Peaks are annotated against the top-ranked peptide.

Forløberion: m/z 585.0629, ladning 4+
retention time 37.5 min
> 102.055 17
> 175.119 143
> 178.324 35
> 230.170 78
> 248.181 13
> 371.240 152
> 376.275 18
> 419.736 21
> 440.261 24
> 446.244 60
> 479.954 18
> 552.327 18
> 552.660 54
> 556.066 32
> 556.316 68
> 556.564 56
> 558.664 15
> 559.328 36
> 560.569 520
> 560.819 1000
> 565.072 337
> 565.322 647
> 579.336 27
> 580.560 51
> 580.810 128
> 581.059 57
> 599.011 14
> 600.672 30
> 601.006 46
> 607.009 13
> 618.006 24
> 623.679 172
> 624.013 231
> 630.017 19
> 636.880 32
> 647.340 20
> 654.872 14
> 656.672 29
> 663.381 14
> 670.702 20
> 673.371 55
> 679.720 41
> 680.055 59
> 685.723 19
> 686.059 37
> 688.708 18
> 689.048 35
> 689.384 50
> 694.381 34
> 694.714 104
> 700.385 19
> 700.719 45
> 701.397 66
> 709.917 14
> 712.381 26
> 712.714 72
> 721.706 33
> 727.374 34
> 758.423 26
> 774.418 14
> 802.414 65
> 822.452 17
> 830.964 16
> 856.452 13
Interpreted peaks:
- 175.119: y1+ +R
- 371.240: y3+ +PV
- 446.244: b2+ +[TMT6plex]-SE
- 559.328: b3+ +L
- 673.371: b4+ +N
- 802.414: b5+ +E
- 636.880: b7++ +IK[TMT6plex]
- 701.397: b8++ +E
- 758.423: b9++ +N
- 822.452: b10++ +Q
- 600.672: b11+++ +R
- 721.706: b14+++ +S[Phospho]PV
- 440.261: y4-H3PO4+
- 419.736: y7-H3PO4++
- 774.418: a5+
- 560.569: parent-H3PO4++++
- 580.560: parent-H2O++++
- 580.810: parent-NH3++++
- 102.055: imm(E)
- 230.170: whole tag
- 560.819: parent-H3PO4++++ M+1
- 581.059: parent-NH3++++ M+1
- 601.006: b11+++ M+1
Sequence: [TMT6plex]-SELNEIK[TMT6plex]ENQRS[Phospho]PVR [secure]
Modifications: a TMT 6/10/11-plex tag on the N-terminus, a TMT 6/10/11-plex tag on K7 and phosphorylation on S12
Bond coverage: 11 of 14
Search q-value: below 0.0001
Protein match: Peptidyl-prolyl cis-trans isomerase G (Ppig, A2AR02)
Organism: Mus musculus
Measured neutral mass: 2336.222 Da
Order not shown by the fragments: S1-E2, I6-K7, P13-V14

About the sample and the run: The biological source of the sample is Mus musculus. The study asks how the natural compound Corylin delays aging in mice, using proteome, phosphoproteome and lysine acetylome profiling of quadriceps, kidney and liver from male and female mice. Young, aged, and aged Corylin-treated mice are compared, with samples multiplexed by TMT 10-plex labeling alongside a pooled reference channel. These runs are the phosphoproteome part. Tissue proteins extracted, trypsin digested, TMT 10-plex labeled and pooled; acetyl-lysine immunoaffinity enrichment, then TiO2 phosphopeptide enrichment of flow-through; 2D nanoLC-MS/MS on Dionex UltiMate 3000 with Orbitrap Fusion Lumos, MS2 quantification. Sample details: strain: C57BL/6J; material: quadriceps muscle; extract: TiO2 phosphopeptide enrichment (acetyl-lysine flow-through); sex: female; mixed groups: young, aged, aged + Corylin, pooled reference. Protein digestion was performed with trypsin. Source instrument: Orbitrap Fusion Lumos.